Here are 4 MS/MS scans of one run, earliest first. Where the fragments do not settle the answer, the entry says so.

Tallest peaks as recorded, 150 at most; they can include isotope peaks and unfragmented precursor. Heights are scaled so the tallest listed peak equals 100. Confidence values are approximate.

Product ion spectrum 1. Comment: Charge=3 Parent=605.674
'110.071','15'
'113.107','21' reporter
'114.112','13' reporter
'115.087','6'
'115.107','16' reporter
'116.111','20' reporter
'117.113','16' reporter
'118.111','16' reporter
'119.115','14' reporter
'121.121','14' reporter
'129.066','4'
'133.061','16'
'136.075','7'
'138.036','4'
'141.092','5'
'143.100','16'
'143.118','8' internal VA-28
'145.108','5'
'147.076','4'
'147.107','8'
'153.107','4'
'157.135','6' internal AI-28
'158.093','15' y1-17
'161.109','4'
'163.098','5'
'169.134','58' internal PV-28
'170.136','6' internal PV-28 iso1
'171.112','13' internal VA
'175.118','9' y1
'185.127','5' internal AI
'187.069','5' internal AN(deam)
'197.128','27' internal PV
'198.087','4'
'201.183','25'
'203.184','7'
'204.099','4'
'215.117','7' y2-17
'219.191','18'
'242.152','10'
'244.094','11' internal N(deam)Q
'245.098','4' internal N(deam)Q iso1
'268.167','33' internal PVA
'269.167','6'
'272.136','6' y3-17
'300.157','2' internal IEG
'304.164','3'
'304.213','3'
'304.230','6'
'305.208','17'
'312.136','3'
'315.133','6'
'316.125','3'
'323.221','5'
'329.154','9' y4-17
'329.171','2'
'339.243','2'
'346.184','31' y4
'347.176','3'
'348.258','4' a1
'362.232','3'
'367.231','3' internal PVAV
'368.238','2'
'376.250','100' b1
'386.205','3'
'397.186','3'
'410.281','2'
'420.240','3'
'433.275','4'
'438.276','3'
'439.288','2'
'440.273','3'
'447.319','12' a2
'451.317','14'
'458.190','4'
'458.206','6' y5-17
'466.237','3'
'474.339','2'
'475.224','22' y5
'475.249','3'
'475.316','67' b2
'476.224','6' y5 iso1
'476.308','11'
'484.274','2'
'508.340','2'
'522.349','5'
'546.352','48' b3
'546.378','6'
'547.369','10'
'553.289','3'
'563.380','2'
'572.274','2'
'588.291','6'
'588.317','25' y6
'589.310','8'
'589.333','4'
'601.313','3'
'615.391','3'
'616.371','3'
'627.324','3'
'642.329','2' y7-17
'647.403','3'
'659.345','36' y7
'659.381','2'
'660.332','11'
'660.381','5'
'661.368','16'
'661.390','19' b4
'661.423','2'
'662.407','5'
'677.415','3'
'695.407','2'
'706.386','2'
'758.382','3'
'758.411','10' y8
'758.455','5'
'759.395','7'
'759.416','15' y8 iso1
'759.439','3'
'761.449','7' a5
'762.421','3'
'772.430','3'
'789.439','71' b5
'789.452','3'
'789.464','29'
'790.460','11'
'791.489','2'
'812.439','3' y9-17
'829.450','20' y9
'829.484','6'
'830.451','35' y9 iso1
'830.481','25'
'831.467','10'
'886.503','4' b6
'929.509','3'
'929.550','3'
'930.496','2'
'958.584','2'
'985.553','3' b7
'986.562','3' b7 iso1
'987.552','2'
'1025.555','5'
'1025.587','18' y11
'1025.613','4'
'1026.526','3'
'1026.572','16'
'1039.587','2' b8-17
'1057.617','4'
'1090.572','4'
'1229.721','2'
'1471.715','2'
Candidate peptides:
1. (itraq8)-AVAN(deam)QPVAVAIEGGGR selected as M+1 - good

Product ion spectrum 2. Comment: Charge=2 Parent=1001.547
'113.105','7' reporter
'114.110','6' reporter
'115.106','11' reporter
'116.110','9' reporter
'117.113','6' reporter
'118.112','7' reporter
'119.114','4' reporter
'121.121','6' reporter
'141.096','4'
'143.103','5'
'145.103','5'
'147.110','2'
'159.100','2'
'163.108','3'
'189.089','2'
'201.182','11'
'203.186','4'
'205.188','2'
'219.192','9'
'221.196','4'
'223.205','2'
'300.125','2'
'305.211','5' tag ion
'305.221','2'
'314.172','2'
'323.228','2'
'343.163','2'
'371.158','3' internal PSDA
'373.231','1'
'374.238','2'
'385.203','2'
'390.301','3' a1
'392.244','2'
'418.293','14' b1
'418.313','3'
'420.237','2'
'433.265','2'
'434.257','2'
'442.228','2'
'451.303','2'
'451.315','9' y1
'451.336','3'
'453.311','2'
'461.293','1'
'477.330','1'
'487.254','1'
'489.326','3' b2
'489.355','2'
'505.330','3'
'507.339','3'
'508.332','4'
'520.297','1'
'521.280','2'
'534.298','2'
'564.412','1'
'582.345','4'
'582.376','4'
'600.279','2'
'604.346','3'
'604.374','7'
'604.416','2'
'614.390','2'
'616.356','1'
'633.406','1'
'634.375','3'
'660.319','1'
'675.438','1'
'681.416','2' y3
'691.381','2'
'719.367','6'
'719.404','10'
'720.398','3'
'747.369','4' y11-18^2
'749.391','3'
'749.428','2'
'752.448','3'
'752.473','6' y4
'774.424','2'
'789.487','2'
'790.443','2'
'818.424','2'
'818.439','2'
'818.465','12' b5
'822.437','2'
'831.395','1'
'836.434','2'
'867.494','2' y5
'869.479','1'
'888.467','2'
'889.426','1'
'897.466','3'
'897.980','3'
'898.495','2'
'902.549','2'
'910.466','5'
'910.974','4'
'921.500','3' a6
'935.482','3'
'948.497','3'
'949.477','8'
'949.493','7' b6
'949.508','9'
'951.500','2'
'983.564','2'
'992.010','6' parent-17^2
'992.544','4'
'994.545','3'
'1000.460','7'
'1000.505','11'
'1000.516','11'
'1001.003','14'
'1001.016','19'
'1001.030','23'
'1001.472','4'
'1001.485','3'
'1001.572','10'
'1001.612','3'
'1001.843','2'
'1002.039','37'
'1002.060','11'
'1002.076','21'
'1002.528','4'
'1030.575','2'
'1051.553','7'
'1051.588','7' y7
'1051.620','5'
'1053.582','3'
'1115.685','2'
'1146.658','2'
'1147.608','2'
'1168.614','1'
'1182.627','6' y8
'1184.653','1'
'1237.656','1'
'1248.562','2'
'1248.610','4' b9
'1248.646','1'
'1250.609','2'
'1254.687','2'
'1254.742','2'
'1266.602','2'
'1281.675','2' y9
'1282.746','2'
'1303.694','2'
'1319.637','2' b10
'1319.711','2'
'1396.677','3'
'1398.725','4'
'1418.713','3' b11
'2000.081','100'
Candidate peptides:
1. (itraq8)-IADDVMPSDAVMK(itraq8) selected as M+2 - firm

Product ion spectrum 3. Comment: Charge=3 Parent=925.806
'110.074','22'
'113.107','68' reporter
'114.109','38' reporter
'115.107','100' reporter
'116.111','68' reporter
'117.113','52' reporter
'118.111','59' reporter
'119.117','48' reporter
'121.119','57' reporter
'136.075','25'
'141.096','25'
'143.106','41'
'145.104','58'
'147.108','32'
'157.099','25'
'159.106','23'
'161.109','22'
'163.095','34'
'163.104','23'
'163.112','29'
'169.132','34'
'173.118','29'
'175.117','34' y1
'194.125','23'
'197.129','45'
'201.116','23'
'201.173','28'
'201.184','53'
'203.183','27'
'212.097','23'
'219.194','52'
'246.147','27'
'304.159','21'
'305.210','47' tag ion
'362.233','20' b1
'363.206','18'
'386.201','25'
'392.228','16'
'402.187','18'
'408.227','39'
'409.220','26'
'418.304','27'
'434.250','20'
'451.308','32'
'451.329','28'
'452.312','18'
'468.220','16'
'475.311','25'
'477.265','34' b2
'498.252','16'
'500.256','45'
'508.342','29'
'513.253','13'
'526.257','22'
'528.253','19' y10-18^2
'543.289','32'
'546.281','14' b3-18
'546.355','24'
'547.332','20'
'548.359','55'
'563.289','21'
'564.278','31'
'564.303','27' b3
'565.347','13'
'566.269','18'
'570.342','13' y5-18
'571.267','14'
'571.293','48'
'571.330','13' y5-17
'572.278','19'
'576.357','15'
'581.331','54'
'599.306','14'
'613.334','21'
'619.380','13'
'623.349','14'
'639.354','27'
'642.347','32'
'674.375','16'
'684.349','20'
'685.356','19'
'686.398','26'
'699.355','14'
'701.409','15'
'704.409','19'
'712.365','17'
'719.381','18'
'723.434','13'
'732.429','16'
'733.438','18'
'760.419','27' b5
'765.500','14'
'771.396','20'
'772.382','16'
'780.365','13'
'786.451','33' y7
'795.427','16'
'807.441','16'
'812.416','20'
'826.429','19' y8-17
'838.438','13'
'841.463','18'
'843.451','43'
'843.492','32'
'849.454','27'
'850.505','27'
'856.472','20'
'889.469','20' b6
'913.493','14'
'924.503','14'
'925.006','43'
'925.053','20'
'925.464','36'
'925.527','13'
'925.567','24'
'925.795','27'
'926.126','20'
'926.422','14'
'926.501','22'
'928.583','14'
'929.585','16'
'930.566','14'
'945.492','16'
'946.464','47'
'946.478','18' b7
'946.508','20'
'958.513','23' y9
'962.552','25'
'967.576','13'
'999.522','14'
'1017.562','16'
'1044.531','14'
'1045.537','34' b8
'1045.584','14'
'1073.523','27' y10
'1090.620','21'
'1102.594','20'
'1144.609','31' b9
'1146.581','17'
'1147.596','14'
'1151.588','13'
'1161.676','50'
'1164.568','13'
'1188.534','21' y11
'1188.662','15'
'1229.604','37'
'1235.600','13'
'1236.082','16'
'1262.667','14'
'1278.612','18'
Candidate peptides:
1. (itraq8)-GN(deam)SPVEGVVTLTQDDN(deam)GPTTVNVR - fair

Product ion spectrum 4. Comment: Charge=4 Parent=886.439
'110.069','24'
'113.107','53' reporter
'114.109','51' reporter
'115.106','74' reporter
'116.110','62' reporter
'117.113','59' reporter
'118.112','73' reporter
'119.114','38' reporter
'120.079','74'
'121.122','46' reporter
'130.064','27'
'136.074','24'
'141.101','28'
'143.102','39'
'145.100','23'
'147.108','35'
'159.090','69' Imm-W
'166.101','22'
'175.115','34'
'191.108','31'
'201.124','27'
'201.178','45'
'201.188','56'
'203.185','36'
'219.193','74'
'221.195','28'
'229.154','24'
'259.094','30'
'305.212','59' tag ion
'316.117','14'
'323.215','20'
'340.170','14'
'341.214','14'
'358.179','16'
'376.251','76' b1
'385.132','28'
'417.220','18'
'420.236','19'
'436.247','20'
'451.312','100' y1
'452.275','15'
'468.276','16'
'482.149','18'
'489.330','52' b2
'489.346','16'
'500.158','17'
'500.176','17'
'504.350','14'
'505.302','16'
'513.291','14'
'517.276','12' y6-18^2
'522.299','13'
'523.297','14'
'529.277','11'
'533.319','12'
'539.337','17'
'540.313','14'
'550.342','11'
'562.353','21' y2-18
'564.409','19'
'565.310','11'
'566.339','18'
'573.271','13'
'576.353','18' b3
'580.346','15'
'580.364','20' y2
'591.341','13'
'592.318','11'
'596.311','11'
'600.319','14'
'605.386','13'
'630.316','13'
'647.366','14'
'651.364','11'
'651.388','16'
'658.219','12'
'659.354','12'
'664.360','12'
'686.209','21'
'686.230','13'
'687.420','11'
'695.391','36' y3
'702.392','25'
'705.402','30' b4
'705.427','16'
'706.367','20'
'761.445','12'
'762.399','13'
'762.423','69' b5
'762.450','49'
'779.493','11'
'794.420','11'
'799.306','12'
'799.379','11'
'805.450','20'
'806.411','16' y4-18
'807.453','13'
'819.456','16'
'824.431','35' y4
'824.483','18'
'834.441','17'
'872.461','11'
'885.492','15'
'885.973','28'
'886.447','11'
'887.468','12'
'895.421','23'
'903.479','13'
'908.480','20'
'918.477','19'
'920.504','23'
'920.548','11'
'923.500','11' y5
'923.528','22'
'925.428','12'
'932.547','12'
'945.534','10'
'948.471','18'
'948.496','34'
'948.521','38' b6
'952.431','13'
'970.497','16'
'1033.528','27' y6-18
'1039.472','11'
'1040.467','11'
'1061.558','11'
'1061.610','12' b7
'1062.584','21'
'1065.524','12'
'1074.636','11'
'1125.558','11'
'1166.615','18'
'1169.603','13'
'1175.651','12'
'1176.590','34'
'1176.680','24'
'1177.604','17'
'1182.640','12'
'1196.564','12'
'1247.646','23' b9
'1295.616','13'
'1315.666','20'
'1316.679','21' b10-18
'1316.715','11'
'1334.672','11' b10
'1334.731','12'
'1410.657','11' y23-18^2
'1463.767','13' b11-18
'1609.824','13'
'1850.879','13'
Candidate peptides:
1. (itraq8)-AISEGWLDASFVNPNGDN(deam)GEIQVEDEK(itraq8) - speculative
2. (itraq8)-AISEGWLDASFVNPN(deam)GDNGEIQVEDEK(itraq8) - speculative
3. (itraq8)-AISEGWLDASFVN(deam)PNGDNGEIQVEDEK(itraq8) - speculative
4. (itraq8)-AISEGWLDASFVNPNGDNGEIQVEDEK(itraq8) selected as M+1 - speculative

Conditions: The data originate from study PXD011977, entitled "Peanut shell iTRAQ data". Derived from Arachis hypogaea. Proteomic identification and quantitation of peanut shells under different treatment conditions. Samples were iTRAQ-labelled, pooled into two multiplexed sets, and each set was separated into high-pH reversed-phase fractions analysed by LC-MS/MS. Conditions of this sample: run type: fraction series; material: shell; extract: high-pH reversed-phase peptide fraction; itraq channels: mixed treatment conditions. Peptides were produced with trypsin as the protease. Instrument | TripleTOF 5600.